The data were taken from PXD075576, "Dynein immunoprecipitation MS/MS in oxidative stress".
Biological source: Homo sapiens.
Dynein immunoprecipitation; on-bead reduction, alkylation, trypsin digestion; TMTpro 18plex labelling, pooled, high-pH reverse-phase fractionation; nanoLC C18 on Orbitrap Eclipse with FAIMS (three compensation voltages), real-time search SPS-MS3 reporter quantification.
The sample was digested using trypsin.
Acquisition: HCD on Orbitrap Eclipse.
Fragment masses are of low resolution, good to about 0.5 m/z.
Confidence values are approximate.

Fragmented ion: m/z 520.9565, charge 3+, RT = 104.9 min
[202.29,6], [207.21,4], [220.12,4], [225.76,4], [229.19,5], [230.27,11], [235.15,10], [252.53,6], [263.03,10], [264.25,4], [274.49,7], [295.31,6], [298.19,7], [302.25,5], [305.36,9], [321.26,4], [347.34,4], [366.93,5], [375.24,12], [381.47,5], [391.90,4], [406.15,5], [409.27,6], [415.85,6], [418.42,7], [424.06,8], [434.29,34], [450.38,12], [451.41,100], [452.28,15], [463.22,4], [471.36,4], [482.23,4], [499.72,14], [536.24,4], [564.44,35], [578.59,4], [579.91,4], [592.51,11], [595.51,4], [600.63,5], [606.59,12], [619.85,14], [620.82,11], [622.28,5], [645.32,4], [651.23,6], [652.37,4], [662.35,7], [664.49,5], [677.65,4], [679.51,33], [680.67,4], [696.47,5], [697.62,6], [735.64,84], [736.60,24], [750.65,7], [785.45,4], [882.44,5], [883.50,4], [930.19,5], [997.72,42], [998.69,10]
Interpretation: (+304.21)-EWDFDLK(+304.21)
ID confidence: firm
Precursor error: -0.3 ppm | Intensity explained: 58% | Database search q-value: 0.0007 | Protein match: Translation machinery-associated protein 16 (TMA16, Q96EY4) | Position in protein: 145-151 | Measured neutral mass: 1559.848 Da | Order taken from the database: none
Identified fragments:
mz,ion
434.29,b1+
451.41,y1+
452.28,y1+ isotope
471.36,y5++
499.72,b5++
564.44,y2+
592.51,a2+
679.51,y3+
680.67,y3+ isotope
735.64,b3+
736.60,b3+ isotope
882.44,b4+
997.72,b5+
998.69,b5+ isotope